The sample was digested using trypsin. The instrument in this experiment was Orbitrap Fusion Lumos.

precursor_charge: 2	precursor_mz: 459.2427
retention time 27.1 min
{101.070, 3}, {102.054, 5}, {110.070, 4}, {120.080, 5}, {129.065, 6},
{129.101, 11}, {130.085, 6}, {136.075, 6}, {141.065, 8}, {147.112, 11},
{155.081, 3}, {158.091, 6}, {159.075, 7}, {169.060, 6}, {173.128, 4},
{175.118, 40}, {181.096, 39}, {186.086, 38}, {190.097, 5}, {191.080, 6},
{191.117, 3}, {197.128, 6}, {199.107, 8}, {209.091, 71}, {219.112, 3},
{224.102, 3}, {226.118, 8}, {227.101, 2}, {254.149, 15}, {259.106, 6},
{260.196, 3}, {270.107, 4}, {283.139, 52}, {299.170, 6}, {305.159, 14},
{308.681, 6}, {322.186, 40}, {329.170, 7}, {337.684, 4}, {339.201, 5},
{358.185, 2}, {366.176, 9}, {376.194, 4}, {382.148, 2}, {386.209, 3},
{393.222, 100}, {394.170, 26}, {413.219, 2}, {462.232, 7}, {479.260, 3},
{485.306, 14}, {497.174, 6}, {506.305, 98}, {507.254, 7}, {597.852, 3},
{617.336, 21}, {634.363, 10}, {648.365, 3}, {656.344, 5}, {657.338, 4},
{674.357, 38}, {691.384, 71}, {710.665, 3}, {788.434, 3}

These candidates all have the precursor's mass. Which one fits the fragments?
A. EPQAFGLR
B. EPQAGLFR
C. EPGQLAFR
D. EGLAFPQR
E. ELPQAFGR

C = EPGQLAFR. b and y ions matched: 4 for A, 5 for B, 8 for C, 2 for D and 2 for E.

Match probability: 99%
Annotation: 101.070 immonium Q; 102.054 a1; 120.080 immonium F; 155.081 internal-PG; 158.091 y1-NH3; 175.118 y1; 186.086 internal-GQ; 191.117 internal-AF-CO; 199.107 a2; 209.091 b2-H2O; 219.112 internal-AF; 227.101 b2; 283.139 internal-PGQ; 299.170 internal-GQL; 305.159 y2-NH3; 322.186 y2; 337.684 y6-NH3^2+; 376.194 y3-NH3; 386.209 y7-NH3^2+; 393.222 y3; 394.170 b4-H2O; 506.305 y4; 507.254 b5-H2O; 617.336 y5-NH3; 634.363 y5; 674.357 y6-NH3; 691.384 y6; 788.434 y7